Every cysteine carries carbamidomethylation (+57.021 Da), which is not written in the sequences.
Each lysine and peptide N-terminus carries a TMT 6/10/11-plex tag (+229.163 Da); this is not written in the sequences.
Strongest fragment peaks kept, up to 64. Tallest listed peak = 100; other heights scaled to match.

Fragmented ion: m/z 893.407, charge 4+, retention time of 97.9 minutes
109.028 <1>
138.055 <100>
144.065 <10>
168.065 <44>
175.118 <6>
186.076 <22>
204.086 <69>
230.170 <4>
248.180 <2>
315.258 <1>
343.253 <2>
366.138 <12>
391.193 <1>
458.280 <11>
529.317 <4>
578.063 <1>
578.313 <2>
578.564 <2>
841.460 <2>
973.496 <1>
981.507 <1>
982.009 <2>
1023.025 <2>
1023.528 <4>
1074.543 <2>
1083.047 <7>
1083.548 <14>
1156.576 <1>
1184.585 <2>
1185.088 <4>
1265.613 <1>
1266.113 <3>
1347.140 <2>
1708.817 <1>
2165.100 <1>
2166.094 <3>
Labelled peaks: 175.118 y1, 391.193 y3, 343.253 b1, 458.280 b2, 529.317 b3, 841.460 b6, 315.258 a1, 138.055 oxonium HexNAc fragment, 144.065 oxonium HexNAc fragment, 168.065 oxonium HexNAc-2H2O, 186.076 oxonium HexNAc-H2O, 204.086 oxonium HexNAc, 366.138 oxonium HexHexNAc, 981.507 Y0^2, 1083.047 Y1^2, 1184.585 Y2^2, 1265.613 Y3^2, 2165.100 Y1, 230.170 cleaved tag, 982.009 Y0^2+i, 1083.548 Y1^2+i, 1185.088 Y2^2+i, 1266.113 Y3^2+i, 2166.094 Y1+i
Assignment: LDAPTNLQFVNETDR carrying about 1607 Da of N-glycan of unsettled composition, taking the precursor as the M+2 isotope peak
Chance of being right: 90%

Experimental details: Derived from Mus musculus. Primary mouse lung fibroblasts were adapted for two weeks to different temperatures and medium osmolarities to study proteome and phosphoproteome adaptation to changes in water potential. Ten samples (five conditions in duplicate) were TMT-labelled, pooled and fractionated. The sample: material: primary lung fibroblasts; tmt channels: control, hypoosmotic, hyperosmotic, low temperature, high temperature (duplicates) mixed in one run. Digestion enzyme: trypsin. The measurements used Q Exactive as the mass spectrometer and HCD for fragmentation.